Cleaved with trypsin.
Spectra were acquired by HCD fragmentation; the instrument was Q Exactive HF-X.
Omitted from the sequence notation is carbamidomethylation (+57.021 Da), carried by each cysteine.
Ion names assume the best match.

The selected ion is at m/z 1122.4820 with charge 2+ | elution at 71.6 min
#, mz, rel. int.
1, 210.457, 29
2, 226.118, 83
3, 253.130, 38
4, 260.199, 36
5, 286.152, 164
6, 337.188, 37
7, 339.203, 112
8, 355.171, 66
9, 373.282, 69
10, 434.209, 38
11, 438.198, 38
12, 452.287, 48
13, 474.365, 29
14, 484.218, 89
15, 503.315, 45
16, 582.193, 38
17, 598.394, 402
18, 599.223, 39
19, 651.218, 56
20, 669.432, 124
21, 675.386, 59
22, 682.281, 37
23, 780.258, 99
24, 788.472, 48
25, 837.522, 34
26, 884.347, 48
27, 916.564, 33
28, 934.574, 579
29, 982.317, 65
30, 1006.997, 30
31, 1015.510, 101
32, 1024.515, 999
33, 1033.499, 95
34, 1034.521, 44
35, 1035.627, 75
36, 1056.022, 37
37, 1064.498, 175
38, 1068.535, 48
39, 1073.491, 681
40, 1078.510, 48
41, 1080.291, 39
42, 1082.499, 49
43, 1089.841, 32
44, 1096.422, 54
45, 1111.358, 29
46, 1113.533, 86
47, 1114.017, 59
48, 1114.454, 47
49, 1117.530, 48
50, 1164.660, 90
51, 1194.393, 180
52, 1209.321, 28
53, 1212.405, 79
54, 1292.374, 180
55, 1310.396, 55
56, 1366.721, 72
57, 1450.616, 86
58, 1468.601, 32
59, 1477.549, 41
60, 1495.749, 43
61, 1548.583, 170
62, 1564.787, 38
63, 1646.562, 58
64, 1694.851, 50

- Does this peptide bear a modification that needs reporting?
  Yes, list phosphorylation on S3 and phosphorylation on S5.

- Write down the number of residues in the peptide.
  The peptide is 19 residues long.

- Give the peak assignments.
  226.118 (internal PQ) | 260.199 (y(2)) | 286.152 (b(2)) | 337.188 (internal PPAA) | 339.203 (internal PQL) | 355.171 (b(3)-H3PO4) | 373.282 (y(3)) | 452.287 (internal PQLI) | 484.218 (b(4)-H3PO4) | 582.193 (b(4)) | 598.394 (y(5)) | 651.218 (b(5)-H3PO4) | 669.432 (y(6)) | 780.258 (b(6)-H3PO4) | 837.522 (y(8)) | 934.574 (y(9)) | 982.317 (b(8)-H3PO4) | 1035.627 (y(10)) | 1073.491 (parent-H3PO4^2+) | 1080.291 (b(8)) | 1111.358 (b(9)-H3PO4) | 1164.660 (y(11)) | 1209.321 (b(9)) | 1212.405 (b(10)-H3PO4) | 1292.374 (b(10)-H2O) | 1310.396 (b(10)) | 1366.721 (y(13)) | 1477.549 (b(13)-H3PO4) | 1495.749 (y(14)) | 1548.583 (b(14)-H3PO4) | 1564.787 (y(15)-H3PO4) | 1646.562 (b(14))

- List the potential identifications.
  RES(+79.97)ES(+79.97)ESDETPPAAPQLIK, probability 0.99

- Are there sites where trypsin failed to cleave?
  1 altogether: after R1.

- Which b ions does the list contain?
  b2, b4, b8, b9, b10 and b14.

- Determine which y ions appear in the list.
  y2, y3, y5, y6, y8, y9, y10, y11, y13 and y14.